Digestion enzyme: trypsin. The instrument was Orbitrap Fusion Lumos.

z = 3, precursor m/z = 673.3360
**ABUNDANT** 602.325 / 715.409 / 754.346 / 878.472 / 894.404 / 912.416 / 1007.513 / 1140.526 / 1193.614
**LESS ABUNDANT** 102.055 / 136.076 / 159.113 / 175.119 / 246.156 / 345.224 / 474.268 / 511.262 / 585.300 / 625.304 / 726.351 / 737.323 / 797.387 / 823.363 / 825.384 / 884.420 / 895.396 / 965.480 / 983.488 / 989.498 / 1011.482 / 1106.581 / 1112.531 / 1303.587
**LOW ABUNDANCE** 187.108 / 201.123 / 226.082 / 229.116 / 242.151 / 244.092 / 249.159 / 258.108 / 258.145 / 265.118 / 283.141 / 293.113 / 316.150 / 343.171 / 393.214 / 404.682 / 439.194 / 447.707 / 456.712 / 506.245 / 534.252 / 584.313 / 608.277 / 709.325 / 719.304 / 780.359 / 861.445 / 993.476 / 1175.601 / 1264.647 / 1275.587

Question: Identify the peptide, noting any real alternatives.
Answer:
  GREPANEASVEYLQEVAR (99%)

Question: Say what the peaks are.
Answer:
- immonium E, 102.055
- immonium Y, 136.076
- internal SV-CO, 159.113
- y1+, 175.119
- internal SV, 187.108
- internal VE-CO, 201.123
- internal NE-H2O, 226.082
- internal VE, 229.116
- internal LQ, 242.151
- internal NE, 244.092
- y2+, 246.156
- internal QE, 258.108
- internal ASV, 258.145
- internal EY-CO, 265.118
- internal PAN, 283.141
- internal EY, 293.113
- internal SVE, 316.150
- b3+, 343.171
- y3+, 345.224
- b8-NH3++, 404.682
- b9-H2O++, 447.707
- b9++, 456.712
- y4+, 474.268
- b10++, 506.245
- b5+, 511.262
- internal EYLQ, 534.252
- y5-H2O+, 584.313
- y5-NH3+, 585.300
- y5+, 602.325
- b6-NH3+, 608.277
- b6+, 625.304
- y6+, 715.409
- a7+, 726.351
- b7-NH3+, 737.323
- b7+, 754.346
- a8+, 797.387
- b8+, 825.384
- y7-NH3+, 861.445
- y7+, 878.472
- a9+, 884.420
- b9-H2O+, 894.404
- b9-NH3+, 895.396
- b9+, 912.416
- a10+, 983.488
- y8-H2O+, 989.498
- b10-H2O+, 993.476
- y8+, 1007.513
- b10+, 1011.482
- y9+, 1106.581
- a11+, 1112.531
- b11+, 1140.526
- y10-H2O+, 1175.601
- y10+, 1193.614
- y11+, 1264.647
- a12+, 1275.587
- b12+, 1303.587

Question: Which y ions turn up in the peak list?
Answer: y1, y2, y3, y4, y5, y6, y7, y8, y9, y10 and y11.

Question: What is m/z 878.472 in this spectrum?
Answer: m/z 878.472 represents y7+, namely the last 7 residues (YLQEVAR), charge 1+.

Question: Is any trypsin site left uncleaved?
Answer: 1 skipped, after R2.